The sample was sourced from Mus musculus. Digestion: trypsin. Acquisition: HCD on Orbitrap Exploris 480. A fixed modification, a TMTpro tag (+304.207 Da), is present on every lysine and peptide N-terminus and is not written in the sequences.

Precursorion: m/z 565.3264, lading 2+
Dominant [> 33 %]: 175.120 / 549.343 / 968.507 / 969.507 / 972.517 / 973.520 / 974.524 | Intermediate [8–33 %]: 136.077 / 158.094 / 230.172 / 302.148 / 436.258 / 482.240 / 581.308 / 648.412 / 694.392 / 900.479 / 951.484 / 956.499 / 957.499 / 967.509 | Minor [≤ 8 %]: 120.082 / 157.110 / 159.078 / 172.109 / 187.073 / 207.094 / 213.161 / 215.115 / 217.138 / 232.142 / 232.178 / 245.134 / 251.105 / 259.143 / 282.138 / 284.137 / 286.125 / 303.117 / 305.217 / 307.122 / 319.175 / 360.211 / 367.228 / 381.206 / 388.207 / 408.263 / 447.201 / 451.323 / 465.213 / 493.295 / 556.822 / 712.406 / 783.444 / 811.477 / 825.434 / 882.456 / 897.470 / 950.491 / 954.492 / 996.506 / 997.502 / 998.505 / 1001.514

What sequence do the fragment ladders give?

A neutral mass of 1128.638 Da follows from the precursor at m/z 565.3264 with charge 2+.

In the y series, reading runs from the C-terminus and begins at water plus a proton (19.018):
y1 175.120: +156.102 = R
y2 232.142: +57.022 = G
y3 319.175: +87.033 = S
y4 482.240: +163.065 = Y
y5 581.308: +99.068 = V
y6 694.392: +113.084 = L/I
From the last y ion to the intact peptide (MH+): 435.25 = M with the terminal +304.21

b ladder from the N-terminus, baseline proton = 1.007:
b1 436.258: +435.251 = M with the terminal +304.21
b2 549.343: +113.085 = L/I
b3 648.412: +99.069 = V
b4 811.477: +163.065 = Y
Beyond the last b ion, up to the whole peptide (MH+, less water): 300.16 = a gap, left open

This spectrum was matched to MIVYSGR, which has a computed mass of 1128.629 Da. Note that the steps do not separate L from I.

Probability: 99%
Matched peaks:
136.077	immonium Y
157.110	y1-H2O
158.094	y1-NH3
175.120	y1
215.115	y2-NH3
232.142	y2
302.148	y3-NH3
305.217	whole tag
319.175	y3
408.263	a1
436.258	b1
465.213	y4-NH3
482.240	y4
549.343	b2
581.308	y5
648.412	b3
694.392	y6
811.477	b4